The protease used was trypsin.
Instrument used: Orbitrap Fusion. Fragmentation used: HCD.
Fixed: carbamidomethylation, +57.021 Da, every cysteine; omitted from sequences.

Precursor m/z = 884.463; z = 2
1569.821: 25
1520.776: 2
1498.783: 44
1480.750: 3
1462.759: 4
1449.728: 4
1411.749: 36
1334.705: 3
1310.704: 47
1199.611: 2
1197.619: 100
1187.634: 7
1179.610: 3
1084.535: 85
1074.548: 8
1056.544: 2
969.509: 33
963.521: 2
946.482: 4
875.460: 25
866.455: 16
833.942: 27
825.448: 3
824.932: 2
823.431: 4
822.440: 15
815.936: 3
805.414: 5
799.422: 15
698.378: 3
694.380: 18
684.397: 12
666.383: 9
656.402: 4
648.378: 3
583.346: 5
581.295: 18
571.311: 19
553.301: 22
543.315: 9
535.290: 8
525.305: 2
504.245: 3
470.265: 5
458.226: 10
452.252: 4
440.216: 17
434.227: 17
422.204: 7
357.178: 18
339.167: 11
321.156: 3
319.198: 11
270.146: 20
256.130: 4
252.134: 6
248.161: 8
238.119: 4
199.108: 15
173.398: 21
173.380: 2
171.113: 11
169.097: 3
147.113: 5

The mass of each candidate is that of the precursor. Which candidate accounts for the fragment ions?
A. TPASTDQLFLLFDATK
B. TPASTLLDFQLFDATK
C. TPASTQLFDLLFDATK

TPASTLLDFQLFDATK, listed as B.

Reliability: confident, 99%
Explained peaks: 147.113 (y(1)), 169.097 (internal PA), 171.113 (a(2)), 199.108 (b(2)), 238.119 (internal PAS-H2O), 248.161 (y(2)), 252.134 (b(3)-H2O), 256.130 (internal PAS), 270.146 (b(3)), 319.198 (y(3)), 339.167 (b(4)-H2O), 357.178 (b(4)), 434.227 (y(4)), 440.216 (b(5)-H2O), 458.226 (b(5)), 470.265 (internal PASTL), 504.245 (internal LDFQ), 543.315 (a(6)), 553.301 (b(6)-H2O), 571.311 (b(6)), 581.295 (y(5)), 583.346 (internal PASTLL), 656.402 (a(7)), 666.383 (b(7)-H2O), 684.397 (b(7)), 694.380 (y(6)), 799.422 (b(8)), 805.414 (y(7)-NH3), 822.440 (y(7)), 824.932 (y(15)-H2O²⁺), 833.942 (y(15)²⁺), 875.460 (precursor-H2O²⁺), 969.509 (y(8)), 1056.544 (b(10)-H2O), 1074.548 (b(10)), 1084.535 (y(9)), 1179.610 (y(10)-H2O), 1187.634 (b(11)), 1197.619 (y(10)), 1310.704 (y(11)), 1334.705 (b(12)), 1411.749 (y(12)), 1449.728 (b(13)), 1498.783 (y(13)), 1520.776 (b(14)), 1569.821 (y(14))